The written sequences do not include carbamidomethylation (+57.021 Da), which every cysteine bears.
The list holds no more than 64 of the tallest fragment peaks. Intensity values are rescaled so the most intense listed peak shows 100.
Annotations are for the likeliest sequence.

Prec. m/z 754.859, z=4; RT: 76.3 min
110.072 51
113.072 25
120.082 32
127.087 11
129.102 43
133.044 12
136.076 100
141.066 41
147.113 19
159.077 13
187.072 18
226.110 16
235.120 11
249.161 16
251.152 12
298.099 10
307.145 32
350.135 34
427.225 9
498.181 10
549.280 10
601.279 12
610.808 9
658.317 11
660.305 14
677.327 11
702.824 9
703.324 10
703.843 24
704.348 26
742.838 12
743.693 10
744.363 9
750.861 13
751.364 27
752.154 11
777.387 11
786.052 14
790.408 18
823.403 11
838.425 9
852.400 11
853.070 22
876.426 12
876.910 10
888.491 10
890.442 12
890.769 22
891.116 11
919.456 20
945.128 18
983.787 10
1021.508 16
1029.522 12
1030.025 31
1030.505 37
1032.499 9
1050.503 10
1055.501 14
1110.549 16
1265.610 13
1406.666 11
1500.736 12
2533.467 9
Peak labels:
147.113 → y_1 +K
307.145 → y_2 +C
549.280 → y_4 +EL
677.327 → y_5 +Q
790.408 → y_6 +L
919.456 → y_7 +E
1265.610 → y_10 +SMQ
187.072 → b_2 +AD
350.135 → b_3 +Y
702.824 → b_12^2+
876.426 → b_15^2+ +LPH
823.403 → b_21^3+
129.102 → y_1-18
660.305 → y_5-17
1029.522 → y_8-18
1030.505 → y_8-17
1406.666 → y_23-18^2+
159.077 → a_2
498.181 → int(AEHC)
110.072 → imm(H)
133.044 → imm(C(cam))
136.076 → imm(Y)
703.324 → b_12^2+ M+1
Call: ADYLAEHCPPLHLPHSMQELQELCK (very likely)
Modifications: only the fixed ones
Theoretical neutral mass: 3015.4041 Da
Protein match: Troponin I, fast skeletal muscle (TNNI2, A0ABM5F8N1)
Residues the ladder does not order: A1-D2, L4-H12, L13-H15, S16-Q18, E22-L23

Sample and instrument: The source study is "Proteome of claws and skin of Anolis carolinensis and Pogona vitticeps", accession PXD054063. The study covers Anolis carolinensis and Pogona vitticeps. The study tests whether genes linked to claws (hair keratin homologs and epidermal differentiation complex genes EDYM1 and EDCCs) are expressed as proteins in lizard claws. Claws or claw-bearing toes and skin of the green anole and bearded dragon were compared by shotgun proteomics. Experimental condition: material: back skin. Proteolytic enzyme: trypsin. The fragmentation method was HCD, and the measurements were made on Orbitrap Exploris 480.